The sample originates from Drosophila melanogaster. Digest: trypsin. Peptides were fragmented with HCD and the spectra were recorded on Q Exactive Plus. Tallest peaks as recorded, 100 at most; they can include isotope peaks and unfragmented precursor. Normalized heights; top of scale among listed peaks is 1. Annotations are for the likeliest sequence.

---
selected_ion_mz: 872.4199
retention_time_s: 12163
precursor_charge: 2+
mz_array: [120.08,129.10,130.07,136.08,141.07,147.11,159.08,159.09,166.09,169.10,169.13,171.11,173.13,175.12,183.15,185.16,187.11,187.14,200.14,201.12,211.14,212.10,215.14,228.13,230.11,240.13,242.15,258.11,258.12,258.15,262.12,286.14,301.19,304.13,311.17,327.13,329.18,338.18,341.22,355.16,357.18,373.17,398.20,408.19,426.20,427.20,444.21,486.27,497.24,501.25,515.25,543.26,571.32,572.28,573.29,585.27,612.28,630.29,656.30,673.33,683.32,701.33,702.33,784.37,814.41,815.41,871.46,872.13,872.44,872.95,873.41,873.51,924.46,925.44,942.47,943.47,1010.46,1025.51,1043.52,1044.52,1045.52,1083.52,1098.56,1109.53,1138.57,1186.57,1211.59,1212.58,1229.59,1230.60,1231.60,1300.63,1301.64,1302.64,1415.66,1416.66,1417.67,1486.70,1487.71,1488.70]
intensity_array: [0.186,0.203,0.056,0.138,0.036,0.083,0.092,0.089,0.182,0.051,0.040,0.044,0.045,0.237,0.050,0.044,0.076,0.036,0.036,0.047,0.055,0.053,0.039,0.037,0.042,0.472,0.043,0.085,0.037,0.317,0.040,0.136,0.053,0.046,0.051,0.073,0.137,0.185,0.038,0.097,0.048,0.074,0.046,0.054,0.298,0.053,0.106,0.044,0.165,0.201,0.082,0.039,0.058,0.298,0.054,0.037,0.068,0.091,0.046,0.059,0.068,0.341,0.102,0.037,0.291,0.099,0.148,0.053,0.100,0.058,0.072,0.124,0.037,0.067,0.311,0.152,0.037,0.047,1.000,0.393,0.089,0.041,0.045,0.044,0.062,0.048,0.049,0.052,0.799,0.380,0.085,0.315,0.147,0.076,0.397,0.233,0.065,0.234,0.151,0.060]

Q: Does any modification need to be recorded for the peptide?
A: No, none to report.

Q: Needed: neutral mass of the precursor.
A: 1742.825 Da, which is the difference m/z − 1.00728 multiplied by 2.

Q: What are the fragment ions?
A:
175.12  y1
338.18  y2
501.25  y3
572.28  y4
814.41  y6
942.47  y7
1229.59  y9
1300.63  y10
1415.66  y11
1486.70  y12
159.08  b2
258.15  b3
329.18  b4
444.21  b5
515.25  b6
701.33  b7
1043.52  b10
924.46  y7-H2O
925.44  y7-NH3
1211.59  y9-H2O
141.07  b2-H2O
240.13  b3-H2O
311.17  b4-H2O
426.20  b5-H2O
497.24  b6-H2O
683.32  b7-H2O
784.37  b8-H2O
1025.51  b10-H2O
301.19  a4
673.33  a7
169.10  internal SV-H2O
171.11  internal VA
187.11  internal SV
212.10  internal TQ-H2O
230.11  internal TQ
242.15  internal QL
258.11  internal ADA
258.12  internal AW
286.14  internal VAD
357.18  internal VADA
373.17  internal SVAD
136.08  immonium Y
159.09  immonium W
427.20  b5-H2O 13C
573.29  y4 13C
702.33  b7 13C
815.41  y6 13C
943.47  y7 13C
1044.52  b10 13C
1045.52  b10 13C2
1212.58  y9-H2O 13C
1230.60  y9 13C
1231.60  y9 13C2
1301.64  y10 13C
1302.64  y10 13C2
1416.66  y11 13C
1417.67  y11 13C2
1487.71  y12 13C
1488.70  y12 13C2

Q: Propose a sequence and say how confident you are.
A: ASVADAWTQLEAYYR
Match probability: 99%

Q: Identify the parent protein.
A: MIP04818p (CG14786-RA, C3KGM3), residues 98 to 112 (other genes whose proteins hold it: 1).

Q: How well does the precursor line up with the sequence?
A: That is an error of -0.7 ppm, since the calculated m/z is 872.4205.

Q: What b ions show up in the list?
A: b2, b3, b4, b5, b6, b7 and b10.